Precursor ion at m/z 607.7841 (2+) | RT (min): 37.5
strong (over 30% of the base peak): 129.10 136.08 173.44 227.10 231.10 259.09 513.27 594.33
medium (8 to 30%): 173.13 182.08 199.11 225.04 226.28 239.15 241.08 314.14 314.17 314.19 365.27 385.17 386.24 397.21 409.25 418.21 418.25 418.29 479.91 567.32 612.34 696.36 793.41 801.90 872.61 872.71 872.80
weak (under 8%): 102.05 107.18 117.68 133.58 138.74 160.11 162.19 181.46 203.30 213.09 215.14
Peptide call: EEYPESAKVY (very high)
Monoisotopic mass: 1213.5503 Da; Explained intensity: 48%; Taxon: Homo sapiens
What each peak is: 182.08: y1, 409.25: y3, 567.32: y5, 696.36: y6, 793.41: y7, 397.21: y7 2+, 259.09: b2, 241.08: b2-H2O, 102.05: a1, 231.10: a2, 385.17: PESA internal, 386.24: SAKV internal, 513.27: PESAK internal, 612.34: PESAKV internal, 136.08: imm. Y

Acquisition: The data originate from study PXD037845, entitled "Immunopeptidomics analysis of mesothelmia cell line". The sample was taken from Homo sapiens. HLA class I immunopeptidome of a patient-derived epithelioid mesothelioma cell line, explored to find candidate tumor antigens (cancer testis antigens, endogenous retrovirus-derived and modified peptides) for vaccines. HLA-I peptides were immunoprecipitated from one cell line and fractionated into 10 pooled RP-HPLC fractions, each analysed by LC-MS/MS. No protease was added before measurement. Instrument = Orbitrap Fusion.